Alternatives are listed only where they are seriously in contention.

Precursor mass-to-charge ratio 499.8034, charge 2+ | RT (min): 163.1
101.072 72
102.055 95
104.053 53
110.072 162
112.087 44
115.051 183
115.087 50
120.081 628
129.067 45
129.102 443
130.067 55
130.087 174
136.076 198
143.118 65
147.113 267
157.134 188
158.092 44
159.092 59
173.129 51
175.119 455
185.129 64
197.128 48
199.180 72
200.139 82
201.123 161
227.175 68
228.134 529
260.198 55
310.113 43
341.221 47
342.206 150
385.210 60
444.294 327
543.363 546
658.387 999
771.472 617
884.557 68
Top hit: GGLIGALEIR [low, 50%] / NLLLEQIR [very low, 15%] / NILELIQR [very low, 10%]
The evidence is split between these peptides.
Fragment annotation for the leading candidate:
- internal GA-CO, 101.072
- immonium E, 102.055
- immonium R-NH3, 112.087
- b2, 115.051
- internal GA, 129.067
- internal AL-CO, 157.134
- y1-NH3, 158.092
- y1, 175.119
- internal AL, 185.129
- internal LI-CO, 199.180
- a3, 200.139
- internal LI, 227.175
- b3, 228.134
- b4, 341.221
- y6, 658.387
- y7, 771.472
- y8, 884.557

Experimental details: Protein cleavage by trypsin. MS instrument: Q Exactive.